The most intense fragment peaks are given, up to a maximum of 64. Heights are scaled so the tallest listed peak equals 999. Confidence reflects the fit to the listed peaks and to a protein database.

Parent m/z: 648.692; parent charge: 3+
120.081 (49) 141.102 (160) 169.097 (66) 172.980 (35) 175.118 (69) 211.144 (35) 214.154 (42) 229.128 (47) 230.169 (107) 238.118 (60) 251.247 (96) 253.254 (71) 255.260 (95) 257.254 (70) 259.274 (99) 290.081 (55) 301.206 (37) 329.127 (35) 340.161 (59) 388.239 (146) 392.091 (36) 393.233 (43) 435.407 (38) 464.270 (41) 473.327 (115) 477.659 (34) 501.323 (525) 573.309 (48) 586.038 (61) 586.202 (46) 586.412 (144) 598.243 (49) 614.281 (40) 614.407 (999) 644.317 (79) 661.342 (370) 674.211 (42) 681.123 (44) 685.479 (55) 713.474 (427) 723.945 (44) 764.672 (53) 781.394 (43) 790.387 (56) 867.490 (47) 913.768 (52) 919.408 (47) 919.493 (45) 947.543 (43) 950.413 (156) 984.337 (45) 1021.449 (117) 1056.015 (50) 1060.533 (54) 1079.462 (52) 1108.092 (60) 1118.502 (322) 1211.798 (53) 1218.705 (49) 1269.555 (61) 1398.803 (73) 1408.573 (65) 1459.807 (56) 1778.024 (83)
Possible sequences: {"[+229.1629]-ASLLVIPAC[+57.0215]EPNQFR": "confident, 99%"}
Formula: C84[13C]4H143N22[15N]O24S; Share of listed intensity explained: 65%; Bond coverage: 11 of 14; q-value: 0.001; Protein match: Heparan sulfate proteoglycan 2 (Perlecan) (MGAL_10B082162, A0A8B6H9R0); Protein positions: 682-696; Neutral mass: 1943.054 Da
Identified fragments:
| m/z | ion |
|---|---|
| 120.08 | immonium F |
| 141.10 | int PA-CO |
| 169.10 | int PA |
| 175.12 | y1 |
| 211.14 | int IP |
| 230.17 | whole tag |
| 290.08 | int C[+57.0215]E |
| 301.21 | b1 |
| 329.13 | int PAC[+57.0215] |
| 340.16 | int PNQ |
| 388.24 | b2 |
| 473.33 | a3 |
| 501.32 | b3 |
| 586.41 | a4 |
| 614.41 | b4 |
| 644.32 | y5-NH3 |
| 661.34 | y5 |
| 685.48 | a5 |
| 713.47 | b5 |
| 790.39 | y6 |
| 950.41 | y7 |
| 1021.45 | y8 |
| 1118.50 | y9 |

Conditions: Taxonomy: Mytilus galloprovincialis. Mediterranean mussels were challenged with waterborne Vibrio splendidus for 24 hours and hemolymph proteomes were compared with unchallenged controls. Hemocytes and serum were analysed separately, each as a TMT 10-plex of 5 control and 5 infected pools, fractionated into 8 high-pH fractions. Recorded for this sample: run type: fraction series; material: hemocytes; tmt mix: 5 control and 5 Vibrio splendidus infected pools; fraction: high pH fraction 7. Proteins were cut into peptides with trypsin. Mass spectrometer used: LTQ Orbitrap Elite.